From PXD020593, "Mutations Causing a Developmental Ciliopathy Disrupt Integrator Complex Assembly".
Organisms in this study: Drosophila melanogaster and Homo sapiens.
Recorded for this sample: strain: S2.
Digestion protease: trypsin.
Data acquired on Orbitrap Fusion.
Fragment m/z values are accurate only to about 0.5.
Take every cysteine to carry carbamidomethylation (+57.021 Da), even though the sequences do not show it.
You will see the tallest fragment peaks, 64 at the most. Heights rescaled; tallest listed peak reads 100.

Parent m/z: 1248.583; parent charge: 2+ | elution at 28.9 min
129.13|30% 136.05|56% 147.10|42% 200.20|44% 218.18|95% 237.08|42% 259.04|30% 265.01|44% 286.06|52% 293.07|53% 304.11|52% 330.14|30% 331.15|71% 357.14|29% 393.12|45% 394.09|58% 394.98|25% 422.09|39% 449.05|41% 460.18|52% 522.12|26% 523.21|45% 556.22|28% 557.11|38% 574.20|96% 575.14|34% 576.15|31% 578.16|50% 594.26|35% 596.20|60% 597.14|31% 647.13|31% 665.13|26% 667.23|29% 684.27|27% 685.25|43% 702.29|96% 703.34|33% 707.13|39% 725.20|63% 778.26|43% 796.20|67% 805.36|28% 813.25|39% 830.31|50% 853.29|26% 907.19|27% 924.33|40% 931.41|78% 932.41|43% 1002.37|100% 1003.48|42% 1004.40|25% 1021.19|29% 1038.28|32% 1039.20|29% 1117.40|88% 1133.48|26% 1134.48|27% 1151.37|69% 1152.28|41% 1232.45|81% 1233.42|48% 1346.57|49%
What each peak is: 147.10 y_1 +K, 218.18 y_2 +A, 331.15 y_3 +I, 460.18 y_4 +E, 574.20 y_5 +N, 702.29 y_6 +Q, 830.31 y_7 +Q, 931.41 y_8 +T, 1002.37 y_9 +A, 1117.40 y_10 +D, 1232.45 y_11 +D, 304.11 b_3 +AMT, 596.20 b_5 +YE, 725.20 b_6 +E, 796.20 b_7 +A, 924.33 b_8 +Q, 1038.28 b_9 +N, 1151.37 b_10 +I, 129.13 y_1-H2O, 556.22 y_5-H2O, 684.27 y_6-H2O, 286.06 b_3-H2O, 449.05 b_4-H2O, 578.16 b_5-H2O, 707.13 b_6-H2O, 778.26 b_7-H2O, 907.19 b_8-NH3, 1021.19 b_9-NH3, 1133.48 b_10-H2O, 1134.48 b_10-NH3, 136.05 immonium Y, 575.14 y_5 isotope, 597.14 b_5 isotope, 703.34 y_6 isotope, 932.41 y_8 isotope, 1003.48 y_9 isotope, 1152.28 b_10 isotope, 1233.42 y_11 isotope
Putative peptide: AMTYEEAQNIIDDATQQNEIAK
Match probability: 99%
Alternatives: n/a
Chemical formula: C104H166N28O41S
Theoretical neutral mass: 2495.1486 Da
Intensity explained: 68%
Backbone bonds with an ion: 18 of 21
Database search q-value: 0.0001
Measured neutral mass: 2495.151 Da
Residues whose order the peaks leave open: A1-T3, Y4-E5